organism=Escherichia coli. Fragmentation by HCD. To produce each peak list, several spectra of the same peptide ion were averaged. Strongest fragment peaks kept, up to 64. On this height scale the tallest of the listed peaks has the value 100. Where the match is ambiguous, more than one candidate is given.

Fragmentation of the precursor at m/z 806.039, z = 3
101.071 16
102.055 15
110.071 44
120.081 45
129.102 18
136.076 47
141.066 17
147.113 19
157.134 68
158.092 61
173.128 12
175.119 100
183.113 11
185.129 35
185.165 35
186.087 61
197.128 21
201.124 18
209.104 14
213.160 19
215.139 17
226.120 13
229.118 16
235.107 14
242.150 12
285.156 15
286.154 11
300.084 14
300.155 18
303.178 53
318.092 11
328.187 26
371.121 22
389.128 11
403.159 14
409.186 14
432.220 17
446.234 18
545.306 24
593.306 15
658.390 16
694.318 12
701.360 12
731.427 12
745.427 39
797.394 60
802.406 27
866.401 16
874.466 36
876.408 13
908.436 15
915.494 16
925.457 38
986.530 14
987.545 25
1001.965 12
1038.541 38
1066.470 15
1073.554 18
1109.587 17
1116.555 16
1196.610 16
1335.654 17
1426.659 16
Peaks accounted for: 101.071 = Q immonium | 102.055 = E immonium | 110.071 = H immonium | 120.081 = F immonium | 136.076 = Y immonium | 158.092 = a2 | 173.128 = internal SL-CO | 175.119 = y1 | 183.113 = internal SL-H2O | 186.087 = b2 | 201.124 = internal SL | 285.156 = b3 | 286.154 = y2-NH3 | 303.178 = y2 | 432.220 = y3 | 545.306 = y4 | 658.390 = y5 | 745.427 = y6 | 874.466 = y7 | 987.545 = y8 | 1066.470 = y17^2
Best hit: NAVENHFDTSYELESLLEQR with a sodium ion in place of a proton (+21.982 Da) (unlocalised)
Probability: 99%
Protein: UTP--glucose-1-phosphate uridylyltransferase (galF, P0AAB6) | Location: 61-80 | Protein's organism: Escherichia coli